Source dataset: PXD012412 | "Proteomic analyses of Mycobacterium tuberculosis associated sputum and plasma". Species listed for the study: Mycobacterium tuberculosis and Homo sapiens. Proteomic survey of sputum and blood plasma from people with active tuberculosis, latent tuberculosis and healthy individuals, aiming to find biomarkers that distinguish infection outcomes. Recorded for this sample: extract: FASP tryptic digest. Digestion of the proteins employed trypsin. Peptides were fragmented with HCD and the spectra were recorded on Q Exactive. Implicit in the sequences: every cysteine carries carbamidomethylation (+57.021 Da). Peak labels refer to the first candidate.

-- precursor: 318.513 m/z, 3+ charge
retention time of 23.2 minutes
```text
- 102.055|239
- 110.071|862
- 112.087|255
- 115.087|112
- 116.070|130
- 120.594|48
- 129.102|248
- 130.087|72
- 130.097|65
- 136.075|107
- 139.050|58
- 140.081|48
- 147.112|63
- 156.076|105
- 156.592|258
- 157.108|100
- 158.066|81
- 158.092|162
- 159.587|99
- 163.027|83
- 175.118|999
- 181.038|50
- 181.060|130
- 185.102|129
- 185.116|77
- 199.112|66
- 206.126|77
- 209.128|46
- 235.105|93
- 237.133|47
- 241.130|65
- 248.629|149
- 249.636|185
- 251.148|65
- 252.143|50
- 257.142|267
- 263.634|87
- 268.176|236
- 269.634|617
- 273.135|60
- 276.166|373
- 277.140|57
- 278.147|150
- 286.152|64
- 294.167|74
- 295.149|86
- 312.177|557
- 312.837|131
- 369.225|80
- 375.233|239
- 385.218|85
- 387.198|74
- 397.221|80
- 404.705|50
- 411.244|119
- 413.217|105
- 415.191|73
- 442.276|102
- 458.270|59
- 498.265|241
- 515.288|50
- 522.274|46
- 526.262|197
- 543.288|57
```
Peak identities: 110.071: imm H, 112.087: imm R-NH3, 156.592: y2++, 157.108: y1-H2O, 158.092: y1-NH3, 175.118: y1, 206.126: y3++, 263.634: b5-NH3++, 294.167: y2-H2O, 295.149: y2-NH3, 312.177: y2, 312.837: precursor-NH3+++, 369.225: y6++, 411.244: y3, 515.288: a5, 526.262: b5-NH3, 543.288: b5
Plausible peptides:
#1 TDRVAVHR (0.95)
PTMs: none; Calculated monoisotopic mass: 952.5203 Da; Cleavages seen: 4 of 7; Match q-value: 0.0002; Protein's organism: Mycobacterium tuberculosis; Neutral mass: 952.517 Da